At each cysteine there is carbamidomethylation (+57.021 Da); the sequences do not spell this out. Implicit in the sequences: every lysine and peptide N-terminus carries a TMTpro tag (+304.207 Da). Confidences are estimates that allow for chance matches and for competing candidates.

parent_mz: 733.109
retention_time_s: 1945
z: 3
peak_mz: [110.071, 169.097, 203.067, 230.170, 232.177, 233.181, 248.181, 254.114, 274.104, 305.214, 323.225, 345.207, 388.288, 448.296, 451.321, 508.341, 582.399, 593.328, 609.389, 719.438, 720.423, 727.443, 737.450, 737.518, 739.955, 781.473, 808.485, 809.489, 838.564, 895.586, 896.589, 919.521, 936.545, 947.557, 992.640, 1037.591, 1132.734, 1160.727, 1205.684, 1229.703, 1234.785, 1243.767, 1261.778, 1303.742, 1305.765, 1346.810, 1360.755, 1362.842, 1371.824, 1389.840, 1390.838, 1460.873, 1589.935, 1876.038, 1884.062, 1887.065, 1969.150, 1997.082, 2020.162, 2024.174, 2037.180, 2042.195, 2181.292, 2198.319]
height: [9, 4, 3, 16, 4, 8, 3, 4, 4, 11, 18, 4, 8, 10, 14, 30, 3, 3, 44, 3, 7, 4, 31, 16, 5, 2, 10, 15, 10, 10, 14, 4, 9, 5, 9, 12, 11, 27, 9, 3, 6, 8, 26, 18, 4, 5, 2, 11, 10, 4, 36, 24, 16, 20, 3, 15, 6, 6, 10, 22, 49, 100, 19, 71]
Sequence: KTGPPATQAQTGK - 99%
PTMs: only the fixed ones
Molecular formula: C78[13C]21H168N20[15N]6O28
Theoretical neutral mass: 2196.3048 Da
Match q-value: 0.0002
Residues whose order the peaks leave open: P5-A6
Matched peaks: 305.214 is whole tag, 448.296 is b3++, 451.321 is y1+, 508.341 is y2+, 609.389 is y3+, 719.438 is y4-H2O+, 720.423 is y4-NH3+, 737.450 is y4+, 737.518 is b1+, 808.485 is y5+, 838.564 is b2+, 895.586 is b3+, 919.521 is y6-NH3+, 936.545 is y6+, 992.640 is b4+, 1037.591 is y7+, 1132.734 is a6+, 1160.727 is b6+, 1205.684 is y9+, 1243.767 is b7-H2O+, 1261.778 is b7+, 1371.824 is b8-H2O+, 1389.840 is b8+, 1460.873 is b9+

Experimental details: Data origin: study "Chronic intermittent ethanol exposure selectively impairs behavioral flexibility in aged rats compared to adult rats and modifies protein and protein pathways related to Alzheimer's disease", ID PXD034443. organism=Rattus norvegicus. Sample details: material: hippocampus; time: young adult (8 weeks old at start); tmt mix: ethanol gavage and water gavage rats; fraction: 14. Digest: trypsin. Run on Q Exactive HF.